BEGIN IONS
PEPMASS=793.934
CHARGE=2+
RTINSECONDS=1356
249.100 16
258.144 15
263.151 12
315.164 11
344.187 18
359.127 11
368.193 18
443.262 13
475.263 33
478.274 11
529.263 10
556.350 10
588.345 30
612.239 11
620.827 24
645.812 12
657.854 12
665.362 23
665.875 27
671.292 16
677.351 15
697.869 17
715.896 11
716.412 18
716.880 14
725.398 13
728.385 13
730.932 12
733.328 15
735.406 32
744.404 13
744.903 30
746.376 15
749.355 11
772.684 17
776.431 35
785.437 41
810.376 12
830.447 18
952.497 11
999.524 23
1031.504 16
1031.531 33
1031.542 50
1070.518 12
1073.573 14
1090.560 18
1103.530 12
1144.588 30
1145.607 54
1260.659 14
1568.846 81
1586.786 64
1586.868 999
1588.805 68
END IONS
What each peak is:
ion	m/z
b3	258.144
b4	315.164
y3-NH3	344.187
b5	443.262
y4	475.263
b6	556.350
y5	588.345
y12++	665.362
b14-H2O++	697.869
y13++	715.896
y6	716.412
y14-H2O++	735.406
y14++	744.404
y7	830.447
b10	999.524
y9	1031.531
y10	1144.588
precursor	1586.868
What it could be:
- VGTGKISNNQINVSR, probability 99%
Monoisotopic mass: 1585.8536 Da
Matched intensity: 62%
Bond coverage: 10 of 14
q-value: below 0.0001
Protein match: T9SS C-terminal target domain-containing protein (D1632_17435, A0A3M7L7U5)
Residues: 926-940
Taxon: Chryseobacterium nematophagum
Measured neutral mass: 1585.853 Da

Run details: Organism(s): Chryseobacterium nematophagum. Enzymatic digestion was performed using trypsin. Measurements were performed with timsTOF HT as the instrument.